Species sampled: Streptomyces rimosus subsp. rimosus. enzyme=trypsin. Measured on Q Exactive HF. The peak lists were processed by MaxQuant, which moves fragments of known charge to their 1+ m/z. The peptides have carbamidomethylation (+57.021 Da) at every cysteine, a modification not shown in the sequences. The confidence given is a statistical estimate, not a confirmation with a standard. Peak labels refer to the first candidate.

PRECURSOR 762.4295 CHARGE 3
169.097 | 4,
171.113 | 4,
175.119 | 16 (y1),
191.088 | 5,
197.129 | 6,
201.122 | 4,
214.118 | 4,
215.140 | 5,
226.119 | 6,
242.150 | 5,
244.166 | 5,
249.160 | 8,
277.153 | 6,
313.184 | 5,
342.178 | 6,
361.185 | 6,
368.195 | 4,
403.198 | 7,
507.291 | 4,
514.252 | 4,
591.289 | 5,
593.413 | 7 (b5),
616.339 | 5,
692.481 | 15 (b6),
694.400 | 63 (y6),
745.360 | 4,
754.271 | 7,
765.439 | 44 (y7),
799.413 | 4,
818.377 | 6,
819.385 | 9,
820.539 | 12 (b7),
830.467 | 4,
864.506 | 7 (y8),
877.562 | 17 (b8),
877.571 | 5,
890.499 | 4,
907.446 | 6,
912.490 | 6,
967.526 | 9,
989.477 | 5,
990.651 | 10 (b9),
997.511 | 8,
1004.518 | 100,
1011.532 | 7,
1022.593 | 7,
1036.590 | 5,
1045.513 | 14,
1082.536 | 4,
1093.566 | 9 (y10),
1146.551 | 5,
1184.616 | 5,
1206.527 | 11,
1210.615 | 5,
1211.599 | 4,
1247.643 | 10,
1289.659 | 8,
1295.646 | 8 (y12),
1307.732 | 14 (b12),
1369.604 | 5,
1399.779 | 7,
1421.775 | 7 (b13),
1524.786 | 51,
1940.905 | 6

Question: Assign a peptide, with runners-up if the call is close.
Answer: RPLLLVQGLSDDNVAPAHTLR, 0.99

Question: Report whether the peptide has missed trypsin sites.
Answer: No, none.